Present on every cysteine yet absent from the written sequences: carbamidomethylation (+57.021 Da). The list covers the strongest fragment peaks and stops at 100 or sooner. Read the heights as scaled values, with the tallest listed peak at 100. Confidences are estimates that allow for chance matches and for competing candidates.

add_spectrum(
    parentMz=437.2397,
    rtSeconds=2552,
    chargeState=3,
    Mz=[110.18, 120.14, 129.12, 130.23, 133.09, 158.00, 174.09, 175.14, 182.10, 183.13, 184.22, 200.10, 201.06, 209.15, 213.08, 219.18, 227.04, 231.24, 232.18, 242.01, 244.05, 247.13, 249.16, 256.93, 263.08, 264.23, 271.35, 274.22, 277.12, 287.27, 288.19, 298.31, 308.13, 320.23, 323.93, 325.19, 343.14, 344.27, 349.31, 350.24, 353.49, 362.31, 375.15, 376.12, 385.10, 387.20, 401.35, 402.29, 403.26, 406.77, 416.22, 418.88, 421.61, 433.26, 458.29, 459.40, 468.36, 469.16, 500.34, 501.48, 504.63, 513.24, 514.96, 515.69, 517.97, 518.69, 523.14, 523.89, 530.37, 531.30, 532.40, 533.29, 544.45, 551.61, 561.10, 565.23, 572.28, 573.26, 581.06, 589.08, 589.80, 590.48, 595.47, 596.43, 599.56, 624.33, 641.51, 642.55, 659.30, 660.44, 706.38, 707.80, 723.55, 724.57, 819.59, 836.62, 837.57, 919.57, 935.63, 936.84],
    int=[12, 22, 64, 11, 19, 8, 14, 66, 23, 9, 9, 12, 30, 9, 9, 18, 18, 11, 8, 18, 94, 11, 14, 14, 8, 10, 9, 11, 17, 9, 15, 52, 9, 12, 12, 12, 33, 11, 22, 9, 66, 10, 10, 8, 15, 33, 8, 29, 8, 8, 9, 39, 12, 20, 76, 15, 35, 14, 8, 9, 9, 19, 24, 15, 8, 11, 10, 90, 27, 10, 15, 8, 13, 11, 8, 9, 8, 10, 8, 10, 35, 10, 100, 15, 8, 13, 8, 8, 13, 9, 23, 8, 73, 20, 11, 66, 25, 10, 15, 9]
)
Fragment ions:
175.14: y1
274.22: y2
387.20: y3
458.29: y4
595.47: y5
298.31: y5^2
723.55: y6
362.31: y6^2
836.62: y7
418.88: y7^2
935.63: y8
468.36: y8^2
532.40: y9^2
589.80: y10^2
247.13: b2
375.15: b3
581.06: y10-H2O^2
219.18: a2
110.18: imm(H)
459.40: y4 M+1
596.43: y5 M+1
724.57: y6 M+1
837.57: y7 M+1
Top hit: MDQVLQHALVR
How sure: very high
Mods: none
Precursor mass error: +0.0 ppm
Bonds covered: 10 of 10
Measured neutral mass: 1308.697 Da
Order taken from the database: none

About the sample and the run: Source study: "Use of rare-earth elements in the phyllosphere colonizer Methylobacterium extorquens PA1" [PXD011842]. The sample analysed here came from Methylorubrum extorquens PA1. The sample: strain: PA1; material: bacterial cells. Digest: trypsin. Setup: Orbitrap Fusion, HCD. Fragments were measured at unit resolution, so match them within 0.5 m/z.